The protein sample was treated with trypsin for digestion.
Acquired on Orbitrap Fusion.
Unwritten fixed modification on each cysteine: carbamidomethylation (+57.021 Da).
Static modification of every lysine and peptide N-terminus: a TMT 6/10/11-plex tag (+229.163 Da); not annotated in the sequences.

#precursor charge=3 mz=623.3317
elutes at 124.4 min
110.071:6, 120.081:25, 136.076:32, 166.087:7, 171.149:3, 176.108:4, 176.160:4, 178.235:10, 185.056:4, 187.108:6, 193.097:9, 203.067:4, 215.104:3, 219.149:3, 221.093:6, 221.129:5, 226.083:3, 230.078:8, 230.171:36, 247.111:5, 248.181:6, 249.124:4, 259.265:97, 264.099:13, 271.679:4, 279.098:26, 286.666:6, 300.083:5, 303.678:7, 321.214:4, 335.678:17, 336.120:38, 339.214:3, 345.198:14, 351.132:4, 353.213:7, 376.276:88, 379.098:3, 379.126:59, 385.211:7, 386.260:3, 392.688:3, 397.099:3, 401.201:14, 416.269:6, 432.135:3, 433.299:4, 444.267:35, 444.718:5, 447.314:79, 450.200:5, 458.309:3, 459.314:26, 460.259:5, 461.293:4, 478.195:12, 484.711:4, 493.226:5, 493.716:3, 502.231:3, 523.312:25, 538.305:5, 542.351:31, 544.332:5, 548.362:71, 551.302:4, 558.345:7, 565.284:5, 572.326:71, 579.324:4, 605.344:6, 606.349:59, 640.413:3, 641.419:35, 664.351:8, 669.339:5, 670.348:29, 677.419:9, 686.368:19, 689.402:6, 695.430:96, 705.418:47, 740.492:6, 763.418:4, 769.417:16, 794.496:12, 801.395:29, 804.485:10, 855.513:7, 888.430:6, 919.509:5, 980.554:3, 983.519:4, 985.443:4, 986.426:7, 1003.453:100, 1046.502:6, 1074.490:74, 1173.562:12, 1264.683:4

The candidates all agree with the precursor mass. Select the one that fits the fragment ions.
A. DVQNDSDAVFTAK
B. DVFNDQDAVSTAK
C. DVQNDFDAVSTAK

It is A, DVQNDSDAVFTAK. Compare the matched b and y ions: 14 for A, 5 for B and 8 for C.

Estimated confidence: very high
Fragment matches:
120.081 Imm-F
185.056 int. DS-H2O
203.067 int. DS
221.129 int. FT-CO
230.078 int. ND
230.171 intact tag
249.124 int. FT
339.214 y4-H2O^2
345.198 b1
376.276 y1
416.269 a2
432.135 int. NDSD
444.267 b2
447.314 y2
544.332 a3
548.362 y3
572.326 b3
669.339 b4-NH3
677.419 y4-H2O
686.368 b4
695.430 y4
794.496 y5
801.395 b5
888.430 b6
985.443 b7-H2O
986.426 b7-NH3
1003.453 b7
1046.502 a8
1074.490 b8
1173.562 b9